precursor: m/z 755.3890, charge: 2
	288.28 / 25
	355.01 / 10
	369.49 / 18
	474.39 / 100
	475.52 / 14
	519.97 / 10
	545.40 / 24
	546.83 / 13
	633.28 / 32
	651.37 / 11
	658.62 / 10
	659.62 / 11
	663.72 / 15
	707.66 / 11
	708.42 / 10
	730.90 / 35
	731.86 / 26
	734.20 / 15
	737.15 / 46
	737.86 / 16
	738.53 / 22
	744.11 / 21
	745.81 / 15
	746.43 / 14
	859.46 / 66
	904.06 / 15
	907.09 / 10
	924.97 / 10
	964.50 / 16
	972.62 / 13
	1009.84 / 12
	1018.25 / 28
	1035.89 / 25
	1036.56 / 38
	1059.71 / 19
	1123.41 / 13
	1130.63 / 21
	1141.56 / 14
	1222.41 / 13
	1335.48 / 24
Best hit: DTYASIQWASVLR - 99%
Modifications: none
Chemical formula: C68H104N18O21
Calculated monoisotopic mass: 1508.7623 Da
Error: +0.7 ppm
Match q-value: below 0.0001
Precursor neutral mass: 1508.763 Da
Residues whose order the peaks leave open: D1-Y3, Q7-W8, S10-V11, L12-R13
Ions assigned: y4 474.39; y7 859.46; b9 1036.56; b6-H2O 633.28; y2 288.28; y5 545.40; y10 1130.63; y9 1059.71; y4 13C 475.52; precursor-H2O 2+ 746.43; y8 972.62; b6 651.37

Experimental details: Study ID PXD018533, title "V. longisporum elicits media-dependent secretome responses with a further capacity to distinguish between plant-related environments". The sample analysed here came from Verticillium longisporum. The study compares the secreted proteins (exoproteome) of the vascular plant pathogen Verticillium longisporum grown in different media, including non-plant media, pectin-rich simulated xylem medium and xylem sap extracted from Brassica napus. Pre-grown mycelium was shifted into each medium for four days, and supernatant proteins were analysed by gel-based label-free LC-MS/MS. Recorded for this sample: strain: Vl43; material: culture supernatant (exoproteome); medium: simulated xylem medium; time: 4 days in test medium after 4 days pre-culture. The enzyme used for digestion was trypsin. Precursors were fragmented using CID; instrument: LTQ Orbitrap Velos. Fragment tolerance: 0.5 m/z.